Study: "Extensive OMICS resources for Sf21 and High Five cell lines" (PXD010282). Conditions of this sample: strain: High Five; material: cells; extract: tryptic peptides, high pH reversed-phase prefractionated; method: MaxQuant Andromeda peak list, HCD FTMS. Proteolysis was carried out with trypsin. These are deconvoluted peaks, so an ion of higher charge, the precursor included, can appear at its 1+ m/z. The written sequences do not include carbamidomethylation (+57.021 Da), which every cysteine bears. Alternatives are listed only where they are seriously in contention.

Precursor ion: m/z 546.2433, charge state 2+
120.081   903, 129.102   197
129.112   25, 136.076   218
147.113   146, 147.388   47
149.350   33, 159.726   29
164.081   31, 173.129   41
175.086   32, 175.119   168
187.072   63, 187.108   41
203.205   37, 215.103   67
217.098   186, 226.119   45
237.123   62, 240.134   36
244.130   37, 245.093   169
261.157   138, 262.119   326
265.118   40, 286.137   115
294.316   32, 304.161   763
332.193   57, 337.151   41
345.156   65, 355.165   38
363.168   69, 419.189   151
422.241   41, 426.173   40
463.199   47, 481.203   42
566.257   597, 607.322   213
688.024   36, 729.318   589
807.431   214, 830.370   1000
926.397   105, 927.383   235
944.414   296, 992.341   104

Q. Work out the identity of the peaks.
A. 175.12 y(1) | 304.16 y(2) | 419.19 y(3) | 566.26 y(4) | 729.32 y(5) | 830.37 y(6) | 944.41 y(7) | 262.12 b(2) | 363.17 b(3) | 926.40 y(7)-H2O | 927.38 y(7)-NH3 | 245.09 b(2)-NH3 | 345.16 b(3)-H2O | 237.12 internal TY-CO | 265.12 internal TY | 120.08 imm. F | 136.08 imm. Y

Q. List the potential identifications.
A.
1. FNTYFDER (99%)